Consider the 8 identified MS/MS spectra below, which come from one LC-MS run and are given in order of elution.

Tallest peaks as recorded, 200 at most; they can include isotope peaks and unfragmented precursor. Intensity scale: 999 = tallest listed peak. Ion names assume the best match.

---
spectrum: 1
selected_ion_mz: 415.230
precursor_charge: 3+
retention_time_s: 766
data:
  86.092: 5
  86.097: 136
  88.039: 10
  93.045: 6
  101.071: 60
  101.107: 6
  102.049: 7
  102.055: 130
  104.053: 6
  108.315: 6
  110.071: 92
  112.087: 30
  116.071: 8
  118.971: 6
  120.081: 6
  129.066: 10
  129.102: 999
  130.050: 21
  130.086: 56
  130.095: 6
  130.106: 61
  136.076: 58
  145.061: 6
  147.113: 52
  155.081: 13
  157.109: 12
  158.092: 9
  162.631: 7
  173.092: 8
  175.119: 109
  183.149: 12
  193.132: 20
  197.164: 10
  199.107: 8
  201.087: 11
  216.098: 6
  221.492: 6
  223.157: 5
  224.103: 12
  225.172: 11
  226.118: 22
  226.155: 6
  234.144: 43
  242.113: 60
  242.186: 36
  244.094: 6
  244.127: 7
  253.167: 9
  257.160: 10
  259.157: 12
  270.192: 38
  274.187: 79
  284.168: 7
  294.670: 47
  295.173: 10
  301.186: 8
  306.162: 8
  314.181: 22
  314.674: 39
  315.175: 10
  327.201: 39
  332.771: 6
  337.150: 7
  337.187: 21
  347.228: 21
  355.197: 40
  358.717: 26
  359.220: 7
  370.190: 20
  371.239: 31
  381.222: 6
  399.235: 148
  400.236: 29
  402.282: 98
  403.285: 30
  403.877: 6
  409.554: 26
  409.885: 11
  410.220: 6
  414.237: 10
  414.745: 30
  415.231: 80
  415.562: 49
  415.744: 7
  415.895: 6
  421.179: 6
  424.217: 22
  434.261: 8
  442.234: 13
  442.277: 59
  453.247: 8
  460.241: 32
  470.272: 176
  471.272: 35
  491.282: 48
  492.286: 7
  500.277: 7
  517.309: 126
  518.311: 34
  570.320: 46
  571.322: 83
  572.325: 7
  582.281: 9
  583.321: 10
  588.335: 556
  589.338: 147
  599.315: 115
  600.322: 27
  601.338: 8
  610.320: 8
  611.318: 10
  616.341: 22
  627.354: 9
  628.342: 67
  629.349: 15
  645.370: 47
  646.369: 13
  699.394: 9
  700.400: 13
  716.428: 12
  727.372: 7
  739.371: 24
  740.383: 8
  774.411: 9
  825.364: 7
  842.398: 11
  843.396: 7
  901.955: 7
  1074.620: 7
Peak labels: 175.119 y1 +R; 274.187 y2 +V; 402.282 y3 +K; 517.309 y4 +D; 259.157 y4++; 645.370 y5 +Q; 774.411 y6 +E; 270.192 b2 +RL; 399.235 b3 +E; 470.272 b4 +A; 599.315 b5 +E; 727.372 b6 +Q; 842.398 b7 +D; 157.109 y1-H2O; 158.092 y1-NH3; 257.160 y2-NH3; 193.132 y3-NH3++; 627.354 y5-H2O; 628.342 y5-NH3; 314.181 y5-H2O++; 314.674 y5-NH3++; 253.167 b2-NH3; 381.222 b3-H2O; 453.247 b4-NH3; 371.239 a3; 442.277 a4; 571.322 a5; 409.554 precursor-NH3+++; 415.231 precursor+++; 86.097 immonium L/I; 88.039 immonium D; 101.071 immonium Q; 101.107 immonium K; 102.055 immonium E; 112.087 immonium R-NH3; 315.175 y5-NH3++ isotope; 400.236 b3 isotope; 403.285 y3 isotope; 409.885 precursor-NH3+++ isotope; 410.220 precursor-NH3+++ 2nd isotope; 415.562 precursor+++ isotope; 415.895 precursor+++ 2nd isotope; 471.272 b4 isotope; 518.311 y4 isotope; 572.325 a5 isotope; 600.322 b5 isotope; 629.349 y5-NH3 isotope; 646.369 y5 isotope; 843.396 b7 isotope
Sequence: RLEAEQDKVR
Assignment confidence: 99%
Backbone bonds with an ion: 8 of 9

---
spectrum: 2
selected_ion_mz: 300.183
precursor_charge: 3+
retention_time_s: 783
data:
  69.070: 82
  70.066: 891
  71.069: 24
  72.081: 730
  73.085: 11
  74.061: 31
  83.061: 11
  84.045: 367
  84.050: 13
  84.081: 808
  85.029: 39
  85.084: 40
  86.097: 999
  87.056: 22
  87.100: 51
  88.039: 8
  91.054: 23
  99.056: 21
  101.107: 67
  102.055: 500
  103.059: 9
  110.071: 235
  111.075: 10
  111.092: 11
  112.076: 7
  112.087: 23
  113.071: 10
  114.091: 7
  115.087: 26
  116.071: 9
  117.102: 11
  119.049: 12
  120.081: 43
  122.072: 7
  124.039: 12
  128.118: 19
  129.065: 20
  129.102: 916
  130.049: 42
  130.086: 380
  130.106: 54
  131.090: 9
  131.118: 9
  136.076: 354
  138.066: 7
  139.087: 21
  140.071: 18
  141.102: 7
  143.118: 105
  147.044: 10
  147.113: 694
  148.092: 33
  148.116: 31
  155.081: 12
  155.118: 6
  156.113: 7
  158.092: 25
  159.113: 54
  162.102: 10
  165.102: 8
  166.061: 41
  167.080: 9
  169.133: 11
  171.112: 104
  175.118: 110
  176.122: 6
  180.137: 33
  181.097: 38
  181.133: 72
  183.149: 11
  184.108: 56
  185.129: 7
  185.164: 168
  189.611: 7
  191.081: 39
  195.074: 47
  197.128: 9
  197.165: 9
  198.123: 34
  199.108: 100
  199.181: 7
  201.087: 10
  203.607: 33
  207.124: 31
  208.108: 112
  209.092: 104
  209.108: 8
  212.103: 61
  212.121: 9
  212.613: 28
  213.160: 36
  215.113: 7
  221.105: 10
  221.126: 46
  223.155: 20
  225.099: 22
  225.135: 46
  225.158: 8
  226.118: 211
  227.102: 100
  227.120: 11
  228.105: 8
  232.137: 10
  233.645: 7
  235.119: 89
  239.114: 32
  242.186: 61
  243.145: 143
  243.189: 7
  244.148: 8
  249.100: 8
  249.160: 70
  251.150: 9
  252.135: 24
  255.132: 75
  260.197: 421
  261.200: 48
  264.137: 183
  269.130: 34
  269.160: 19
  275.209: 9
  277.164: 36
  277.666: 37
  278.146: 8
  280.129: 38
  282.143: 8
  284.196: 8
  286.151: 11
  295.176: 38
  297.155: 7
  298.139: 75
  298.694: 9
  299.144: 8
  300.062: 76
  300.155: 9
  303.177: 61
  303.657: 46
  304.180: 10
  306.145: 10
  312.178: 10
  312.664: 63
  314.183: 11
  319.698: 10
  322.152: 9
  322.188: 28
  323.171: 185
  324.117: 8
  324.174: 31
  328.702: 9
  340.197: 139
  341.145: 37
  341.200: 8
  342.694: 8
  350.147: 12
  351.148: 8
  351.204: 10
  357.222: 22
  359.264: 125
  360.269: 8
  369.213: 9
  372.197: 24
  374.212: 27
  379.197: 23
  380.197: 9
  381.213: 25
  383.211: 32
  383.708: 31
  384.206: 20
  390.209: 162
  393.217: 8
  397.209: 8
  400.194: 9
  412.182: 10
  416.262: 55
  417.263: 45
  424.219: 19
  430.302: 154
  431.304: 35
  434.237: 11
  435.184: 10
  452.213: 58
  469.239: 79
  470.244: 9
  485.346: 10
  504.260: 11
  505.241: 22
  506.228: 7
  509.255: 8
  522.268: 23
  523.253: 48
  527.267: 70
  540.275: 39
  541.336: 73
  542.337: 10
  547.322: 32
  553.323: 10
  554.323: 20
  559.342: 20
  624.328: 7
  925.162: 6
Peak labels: 147.113 y1 +K; 74.061 y1++; 260.197 y2 +I; 359.264 y3 +V; 180.137 y3++; 430.302 y4 +A; 559.342 y5 +E; 328.702 y6++ +P; 243.145 b2 +KN; 340.197 b3 +P; 469.239 b4 +E; 540.275 b5 +A; 129.102 y1-H2O; 130.086 y1-NH3; 242.186 y2-H2O; 541.336 y5-H2O; 319.698 y6-H2O++; 225.135 b2-H2O; 226.118 b2-NH3; 113.071 b2-H2O++; 322.188 b3-H2O; 323.171 b3-NH3; 452.213 b4-NH3; 522.268 b5-H2O; 523.253 b5-NH3; 101.107 a1; 143.118 AV-CO internal; 171.112 AV internal; 184.108 NP-CO internal; 185.164 VI-CO internal; 199.108 PE-CO internal; 201.087 EA internal; 209.092 PE-H2O internal; 212.103 NP internal; 213.160 VI internal; 227.102 PE internal; 280.129 PEA-H2O internal; 282.143 EAV-H2O internal; 284.196 AVI internal; 298.139 PEA internal; 300.155 EAV internal; 341.145 NPE internal; 397.209 PEAV internal; 412.182 NPEA internal; 70.066 immonium P; 72.081 immonium V; 84.045 immonium E-H2O; 84.081 immonium K-NH3; 86.097 immonium L/I; 87.056 immonium N; 102.055 immonium E; 71.069 immonium P isotope; 73.085 immonium V isotope; 85.084 immonium K-NH3 isotope; 87.100 immonium L/I isotope; 103.059 immonium E isotope; 130.106 y1-H2O isotope; 131.090 y1-NH3 isotope; 148.116 y1 isotope; 227.120 b2-NH3 isotope; 228.105 PE internal isotope; 243.189 y2-H2O isotope; 244.148 b2 isotope; 261.200 y2 isotope; 299.144 PEA internal isotope; 324.174 b3-NH3 isotope; 341.200 b3 isotope; 360.269 y3 isotope; 431.304 y4 isotope; 470.244 b4 isotope; 542.337 y5-H2O isotope
Sequence: KNPEAVIK
Assignment confidence: 99%
Backbone bonds with an ion: 6 of 7

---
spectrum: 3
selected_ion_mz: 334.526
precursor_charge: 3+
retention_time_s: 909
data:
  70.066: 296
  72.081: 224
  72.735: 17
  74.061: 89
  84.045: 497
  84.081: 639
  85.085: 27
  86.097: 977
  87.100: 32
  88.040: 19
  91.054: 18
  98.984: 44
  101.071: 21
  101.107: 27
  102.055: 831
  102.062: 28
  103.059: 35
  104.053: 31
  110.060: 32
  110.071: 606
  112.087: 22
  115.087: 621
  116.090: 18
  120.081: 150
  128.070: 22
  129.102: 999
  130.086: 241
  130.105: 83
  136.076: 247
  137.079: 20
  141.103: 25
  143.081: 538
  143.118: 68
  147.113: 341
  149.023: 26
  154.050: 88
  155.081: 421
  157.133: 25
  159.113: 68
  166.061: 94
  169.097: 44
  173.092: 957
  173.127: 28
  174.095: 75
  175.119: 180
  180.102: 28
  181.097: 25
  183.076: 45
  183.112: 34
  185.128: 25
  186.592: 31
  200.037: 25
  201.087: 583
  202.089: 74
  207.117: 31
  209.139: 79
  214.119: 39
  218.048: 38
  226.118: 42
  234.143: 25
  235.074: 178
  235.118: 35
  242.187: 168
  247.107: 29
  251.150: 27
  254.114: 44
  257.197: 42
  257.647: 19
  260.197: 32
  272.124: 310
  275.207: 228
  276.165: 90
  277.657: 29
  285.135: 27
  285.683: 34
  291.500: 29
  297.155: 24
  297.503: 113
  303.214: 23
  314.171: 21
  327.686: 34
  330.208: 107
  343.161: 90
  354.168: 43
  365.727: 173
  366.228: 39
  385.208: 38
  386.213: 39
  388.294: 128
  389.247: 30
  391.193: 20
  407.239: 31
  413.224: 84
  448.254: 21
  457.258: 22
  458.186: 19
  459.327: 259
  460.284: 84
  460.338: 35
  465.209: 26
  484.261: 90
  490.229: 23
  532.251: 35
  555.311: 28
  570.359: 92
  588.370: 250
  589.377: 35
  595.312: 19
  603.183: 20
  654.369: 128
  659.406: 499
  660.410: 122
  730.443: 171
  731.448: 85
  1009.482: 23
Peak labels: 147.113 y1 +K; 74.061 y1++; 275.207 y2 +K; 388.294 y3 +L; 459.327 y4 +A; 588.370 y5 +E; 659.406 y6 +A; 330.208 y6++; 730.443 y7 +A; 365.727 y7++; 201.087 b2 +AE; 272.124 b3 +A; 343.161 b4 +A; 129.102 y1-H2O; 130.086 y1-NH3; 257.197 y2-H2O; 570.359 y5-H2O; 285.683 y5-H2O++; 457.258 y9-NH3++; 183.076 b2-H2O; 254.114 b3-H2O; 173.092 a2; 214.119 AAA internal; 314.171 EAL internal; 385.208 AEAL internal; 84.045 immonium E-H2O; 84.081 immonium K-NH3; 86.097 immonium L/I; 101.107 immonium K; 102.055 immonium E; 85.085 immonium K-NH3 isotope; 87.100 immonium L/I isotope; 103.059 immonium E isotope; 130.105 y1-H2O isotope; 174.095 a2 isotope; 202.089 b2 isotope; 366.228 y7++ isotope; 589.377 y5 isotope; 660.410 y6 isotope; 731.448 y7 isotope
Sequence: AEAAAEALKK
Assignment confidence: 99%
Backbone bonds with an ion: 8 of 9
Likely interfering peptide: IHVGIAHTR/3 at m/z 335.20, with 175.119 y1; 251.150 b2; 276.165 y2; 407.239 b4; 413.224 y3; 484.261 y4; 654.369 y6

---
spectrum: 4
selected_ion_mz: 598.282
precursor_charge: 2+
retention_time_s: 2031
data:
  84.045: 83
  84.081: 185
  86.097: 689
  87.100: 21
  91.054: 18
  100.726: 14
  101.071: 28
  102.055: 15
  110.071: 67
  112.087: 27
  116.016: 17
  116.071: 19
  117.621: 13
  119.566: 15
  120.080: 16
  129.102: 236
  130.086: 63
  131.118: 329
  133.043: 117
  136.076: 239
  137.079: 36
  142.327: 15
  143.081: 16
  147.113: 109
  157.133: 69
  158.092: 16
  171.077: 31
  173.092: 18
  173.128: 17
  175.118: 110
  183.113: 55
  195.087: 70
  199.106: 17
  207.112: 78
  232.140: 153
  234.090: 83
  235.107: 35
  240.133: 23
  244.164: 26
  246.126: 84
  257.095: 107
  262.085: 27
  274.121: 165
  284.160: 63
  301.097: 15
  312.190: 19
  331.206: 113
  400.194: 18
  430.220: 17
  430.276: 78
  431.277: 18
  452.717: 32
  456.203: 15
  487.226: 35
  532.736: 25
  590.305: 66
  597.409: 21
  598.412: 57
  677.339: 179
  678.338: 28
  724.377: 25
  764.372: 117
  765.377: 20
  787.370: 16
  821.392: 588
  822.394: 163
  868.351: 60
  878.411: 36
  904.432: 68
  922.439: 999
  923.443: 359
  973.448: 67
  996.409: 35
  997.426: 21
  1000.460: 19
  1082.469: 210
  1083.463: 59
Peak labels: 175.118 y1 +R; 232.140 y2 +G; 331.206 y3 +V; 430.276 y4 +V; 590.305 y5 +C(cam); 677.339 y6 +S; 764.372 y7 +S; 821.392 y8 +G; 922.439 y9 +T; 1082.469 y10 +C(cam); 274.121 b2 +IC(cam); 158.092 y1-NH3; 904.432 y9-H2O; 452.717 y9-H2O++; 532.736 y10-H2O++; 246.126 a2; 234.090 C(cam)T-CO internal; 262.085 C(cam)T internal; 86.097 immonium L/I; 112.087 immonium R-NH3; 133.043 immonium C(cam); 87.100 immonium L/I isotope; 431.277 y4 isotope; 678.338 y6 isotope; 765.377 y7 isotope; 822.394 y8 isotope; 923.443 y9 isotope; 1083.463 y10 isotope
Sequence: IC(cam)TGSSC(cam)VVGR
Assignment confidence: 99%
Backbone bonds with an ion: 10 of 10

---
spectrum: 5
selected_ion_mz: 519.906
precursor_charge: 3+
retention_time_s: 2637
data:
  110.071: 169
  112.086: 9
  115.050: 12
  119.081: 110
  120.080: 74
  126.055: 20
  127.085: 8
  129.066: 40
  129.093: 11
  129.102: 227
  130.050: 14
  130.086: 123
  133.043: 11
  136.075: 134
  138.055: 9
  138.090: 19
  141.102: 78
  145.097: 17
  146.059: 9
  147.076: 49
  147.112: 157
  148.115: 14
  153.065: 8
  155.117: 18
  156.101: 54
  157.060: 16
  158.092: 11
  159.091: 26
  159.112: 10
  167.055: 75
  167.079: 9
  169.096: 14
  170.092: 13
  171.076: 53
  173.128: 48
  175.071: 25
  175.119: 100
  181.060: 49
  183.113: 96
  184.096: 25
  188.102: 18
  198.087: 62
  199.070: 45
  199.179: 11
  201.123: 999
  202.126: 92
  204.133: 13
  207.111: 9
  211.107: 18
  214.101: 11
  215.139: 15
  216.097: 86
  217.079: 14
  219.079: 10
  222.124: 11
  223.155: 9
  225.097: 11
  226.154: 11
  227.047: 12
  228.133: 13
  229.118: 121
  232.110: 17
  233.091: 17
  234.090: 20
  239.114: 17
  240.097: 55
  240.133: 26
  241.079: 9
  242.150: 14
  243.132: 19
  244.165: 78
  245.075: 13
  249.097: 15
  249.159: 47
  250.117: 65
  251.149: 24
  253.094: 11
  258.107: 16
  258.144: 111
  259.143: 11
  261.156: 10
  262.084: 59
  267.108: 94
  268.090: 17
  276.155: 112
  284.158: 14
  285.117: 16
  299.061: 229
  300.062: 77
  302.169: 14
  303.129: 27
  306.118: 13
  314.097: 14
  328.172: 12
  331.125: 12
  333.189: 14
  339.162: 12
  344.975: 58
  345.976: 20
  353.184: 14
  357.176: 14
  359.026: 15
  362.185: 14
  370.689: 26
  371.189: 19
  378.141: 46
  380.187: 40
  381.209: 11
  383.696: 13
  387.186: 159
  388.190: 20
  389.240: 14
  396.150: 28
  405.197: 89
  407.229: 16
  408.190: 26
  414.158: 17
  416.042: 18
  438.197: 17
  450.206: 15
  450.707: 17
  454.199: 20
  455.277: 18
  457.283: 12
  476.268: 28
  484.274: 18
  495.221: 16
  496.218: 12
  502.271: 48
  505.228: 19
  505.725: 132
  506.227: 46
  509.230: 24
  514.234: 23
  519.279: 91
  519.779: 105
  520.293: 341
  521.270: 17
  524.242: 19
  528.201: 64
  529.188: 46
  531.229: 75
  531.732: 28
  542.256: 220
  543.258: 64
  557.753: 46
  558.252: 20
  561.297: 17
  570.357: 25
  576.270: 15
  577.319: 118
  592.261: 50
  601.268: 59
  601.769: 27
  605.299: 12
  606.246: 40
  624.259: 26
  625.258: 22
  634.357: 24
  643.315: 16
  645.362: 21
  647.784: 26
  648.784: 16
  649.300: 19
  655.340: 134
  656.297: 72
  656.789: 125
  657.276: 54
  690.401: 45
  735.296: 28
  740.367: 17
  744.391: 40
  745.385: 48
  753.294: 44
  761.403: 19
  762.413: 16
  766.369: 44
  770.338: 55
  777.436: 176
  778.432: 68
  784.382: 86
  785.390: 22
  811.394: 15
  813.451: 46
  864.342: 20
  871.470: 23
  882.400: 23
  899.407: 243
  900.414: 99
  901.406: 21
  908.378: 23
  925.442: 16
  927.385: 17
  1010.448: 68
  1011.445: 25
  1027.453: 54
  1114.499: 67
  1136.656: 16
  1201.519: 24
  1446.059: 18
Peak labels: 147.112 y1 +K; 276.155 y2 +E; 405.197 y3 +E; 542.256 y4 +H; 655.340 y5 +L; 328.172 y5++; 784.382 y6 +E; 899.407 y7 +D; 450.206 y7++; 514.234 y8++ +Q; 1114.499 y9 +S; 557.753 y9++; 601.268 y10++ +S; 229.118 b2 +DL; 357.176 b3 +Q; 129.102 y1-H2O; 130.086 y1-NH3; 258.144 y2-H2O; 387.186 y3-H2O; 524.242 y4-H2O; 766.369 y6-H2O; 1010.448 y8-NH3; 505.228 y8-H2O++; 505.725 y8-NH3++; 592.261 y10-H2O++; 656.297 y11-H2O++; 656.789 y11-NH3++; 211.107 b2-H2O; 339.162 b3-H2O; 201.123 a2; 147.076 SS-CO internal; 157.060 SS-H2O internal; 175.071 SS internal; 188.102 QS-CO internal; 198.087 QS-H2O internal; 215.139 EL-CO internal; 216.097 QS internal; 217.079 DE-CO internal; 223.155 LH-CO internal; 239.114 HE-CO internal; 242.150 LQ internal; 243.132 EL internal; 245.075 DE internal; 249.097 HE-H2O internal; 251.149 LH internal; 267.108 HE internal; 285.117 QSS-H2O internal; 303.129 QSS internal; 331.125 SQD internal; 378.141 HEE-H2O internal; 396.150 HEE internal; 495.221 DELH internal; 110.071 immonium H; 148.115 y1 isotope; 202.126 a2 isotope; 388.190 y3-H2O isotope; 450.707 y7++ isotope; 506.227 y8-NH3++ isotope; 543.258 y4 isotope; 558.252 y9++ isotope; 601.769 y10++ isotope; 785.390 y6 isotope; 900.414 y7 isotope; 1011.445 y8-NH3 isotope
Sequence: DLQSSQDELHEEK
Assignment confidence: 99%
Backbone bonds with an ion: 11 of 12

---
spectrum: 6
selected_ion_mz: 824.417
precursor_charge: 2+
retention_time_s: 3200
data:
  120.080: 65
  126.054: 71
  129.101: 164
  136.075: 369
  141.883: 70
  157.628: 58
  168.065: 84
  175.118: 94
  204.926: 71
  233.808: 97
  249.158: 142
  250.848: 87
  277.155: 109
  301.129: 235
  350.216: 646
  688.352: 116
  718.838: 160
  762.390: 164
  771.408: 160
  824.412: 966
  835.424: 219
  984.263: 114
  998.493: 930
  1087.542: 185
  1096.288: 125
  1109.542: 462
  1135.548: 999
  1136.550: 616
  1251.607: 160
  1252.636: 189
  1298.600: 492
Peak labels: 175.118 y1 +R; 688.352 y6; 835.424 y7 +F; 998.493 y8 +Y; 1135.548 y9 +H; 1298.600 y10 +Y; 350.216 b3 +VIH; 824.412 precursor++; 301.129 HY internal; 120.080 immonium F; 136.075 immonium Y; 1136.550 y9 isotope
Sequence: VIHYHYFTPVSER
Assignment confidence: 99%
Backbone bonds with an ion: 6 of 12

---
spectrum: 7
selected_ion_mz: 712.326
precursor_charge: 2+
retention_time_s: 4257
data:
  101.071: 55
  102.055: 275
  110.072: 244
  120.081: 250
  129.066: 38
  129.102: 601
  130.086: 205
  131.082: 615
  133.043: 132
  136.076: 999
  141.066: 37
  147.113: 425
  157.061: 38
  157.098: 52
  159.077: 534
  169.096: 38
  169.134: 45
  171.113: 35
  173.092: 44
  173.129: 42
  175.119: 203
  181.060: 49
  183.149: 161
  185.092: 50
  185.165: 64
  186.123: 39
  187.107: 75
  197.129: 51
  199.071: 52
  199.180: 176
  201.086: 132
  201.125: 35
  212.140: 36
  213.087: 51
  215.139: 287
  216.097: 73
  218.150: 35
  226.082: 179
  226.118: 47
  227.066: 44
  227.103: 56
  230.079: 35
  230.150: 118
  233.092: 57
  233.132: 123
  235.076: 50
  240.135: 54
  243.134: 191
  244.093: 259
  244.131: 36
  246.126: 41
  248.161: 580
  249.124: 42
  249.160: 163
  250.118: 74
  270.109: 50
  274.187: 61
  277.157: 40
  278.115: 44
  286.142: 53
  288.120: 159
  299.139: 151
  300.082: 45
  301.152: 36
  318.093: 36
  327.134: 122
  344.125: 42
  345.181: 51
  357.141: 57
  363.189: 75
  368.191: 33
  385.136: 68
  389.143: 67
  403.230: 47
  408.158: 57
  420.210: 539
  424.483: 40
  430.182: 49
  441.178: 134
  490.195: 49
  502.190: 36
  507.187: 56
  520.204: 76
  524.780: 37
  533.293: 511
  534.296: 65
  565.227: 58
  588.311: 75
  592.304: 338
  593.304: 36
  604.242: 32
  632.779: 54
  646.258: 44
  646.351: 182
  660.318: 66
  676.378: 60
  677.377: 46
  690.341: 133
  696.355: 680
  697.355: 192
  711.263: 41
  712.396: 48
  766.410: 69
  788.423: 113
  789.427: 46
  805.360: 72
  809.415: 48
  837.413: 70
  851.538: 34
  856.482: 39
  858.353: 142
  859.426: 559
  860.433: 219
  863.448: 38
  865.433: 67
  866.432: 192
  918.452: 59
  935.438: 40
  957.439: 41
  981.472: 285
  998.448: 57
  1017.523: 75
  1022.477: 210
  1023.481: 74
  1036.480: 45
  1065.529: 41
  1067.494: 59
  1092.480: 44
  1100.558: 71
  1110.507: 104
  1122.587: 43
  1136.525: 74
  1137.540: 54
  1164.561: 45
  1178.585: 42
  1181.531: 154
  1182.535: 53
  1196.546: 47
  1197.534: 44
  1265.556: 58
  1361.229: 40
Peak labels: 147.113 y1 +K; 248.161 y2 +T; 363.189 y3 +D; 420.210 y4 +G; 533.293 y5 +L; 696.355 y6 +Y; 859.426 y7 +Y; 1022.477 y8 +Y; 1136.525 y9 +N; 1265.556 y10 +E; 159.077 b2 +SA; 288.120 b3 +E; 565.227 b5 +NY; 129.102 y1-H2O; 130.086 y1-NH3; 230.150 y2-H2O; 345.181 y3-H2O; 141.066 b2-H2O; 270.109 b3-H2O; 385.136 b4-NH3; 131.082 a2; 171.113 LG internal; 173.092 AE-CO internal; 201.086 AE internal; 216.097 EN-CO internal; 226.082 EN-H2O internal; 244.093 EN internal; 249.160 YL-CO internal; 250.118 NY-CO internal; 277.157 YL internal; 278.115 NY internal; 286.142 LGD internal; 299.139 YY-CO internal; 327.134 YY internal; 441.178 NYY internal; 490.195 YYY internal; 604.242 NYYY internal; 102.055 immonium E; 136.076 immonium Y; 534.296 y5 isotope; 697.355 y6 isotope; 860.433 y7 isotope; 1023.481 y8 isotope
Sequence: SAENYYYLGDTK
Assignment confidence: 90%
Backbone bonds with an ion: 10 of 11

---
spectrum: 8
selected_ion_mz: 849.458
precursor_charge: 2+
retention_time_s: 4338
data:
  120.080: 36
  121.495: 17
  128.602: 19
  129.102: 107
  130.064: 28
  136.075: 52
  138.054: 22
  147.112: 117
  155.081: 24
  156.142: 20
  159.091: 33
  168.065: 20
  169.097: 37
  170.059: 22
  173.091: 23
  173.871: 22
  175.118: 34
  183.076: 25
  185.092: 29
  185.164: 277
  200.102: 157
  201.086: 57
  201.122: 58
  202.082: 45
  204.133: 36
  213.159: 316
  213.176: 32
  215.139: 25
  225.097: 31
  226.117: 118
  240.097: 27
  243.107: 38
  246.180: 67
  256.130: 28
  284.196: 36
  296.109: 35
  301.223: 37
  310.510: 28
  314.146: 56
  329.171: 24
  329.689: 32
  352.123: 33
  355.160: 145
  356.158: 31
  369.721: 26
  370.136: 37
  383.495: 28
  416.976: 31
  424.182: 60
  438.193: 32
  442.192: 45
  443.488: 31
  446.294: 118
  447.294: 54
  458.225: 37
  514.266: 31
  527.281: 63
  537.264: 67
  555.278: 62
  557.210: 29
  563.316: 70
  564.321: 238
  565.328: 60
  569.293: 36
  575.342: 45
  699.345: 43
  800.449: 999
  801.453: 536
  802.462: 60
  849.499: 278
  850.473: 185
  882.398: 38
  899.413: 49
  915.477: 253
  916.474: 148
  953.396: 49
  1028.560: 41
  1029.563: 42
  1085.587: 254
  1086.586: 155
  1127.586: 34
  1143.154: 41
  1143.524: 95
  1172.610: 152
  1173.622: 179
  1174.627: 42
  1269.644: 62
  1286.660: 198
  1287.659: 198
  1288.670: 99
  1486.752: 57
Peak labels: 147.112 y1 +K; 246.180 y2 +V; 446.294 y4 +SI; 575.342 y5 +E; 800.449 y7 +PQ; 915.477 y8 +D; 1028.560 y9 +L; 1085.587 y10 +G; 1172.610 y11 +S; 1286.660 y12 +N; 213.159 b2 +VL; 284.196 b3 +A; 129.102 y1-H2O; 1269.644 y12-NH3; 699.345 y13-NH3++; 185.164 a2; 200.102 AQ internal; 201.122 SI internal; 202.082 NS internal; 226.117 PQ internal; 243.107 QN internal; 314.146 AQN internal; 355.160 PQE internal; 442.192 PQES internal; 458.225 QESI internal; 555.278 PQESI internal; 447.294 y4 isotope; 801.453 y7 isotope; 802.462 y7 2nd isotope; 916.474 y8 isotope; 1029.563 y9 isotope; 1086.586 y10 isotope; 1173.622 y11 isotope; 1174.627 y11 2nd isotope; 1287.659 y12 isotope; 1288.670 y12 2nd isotope
Sequence: VLAQNSGLDPQESIVK
Assignment confidence: 99%
Backbone bonds with an ion: 12 of 15

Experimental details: The sample originates from Mytilus edulis. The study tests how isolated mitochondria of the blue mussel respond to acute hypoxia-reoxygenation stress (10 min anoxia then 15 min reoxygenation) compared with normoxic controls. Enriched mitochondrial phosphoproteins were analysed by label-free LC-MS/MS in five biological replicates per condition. Proteolysis was carried out with trypsin. Acquisition instrument: Q Exactive.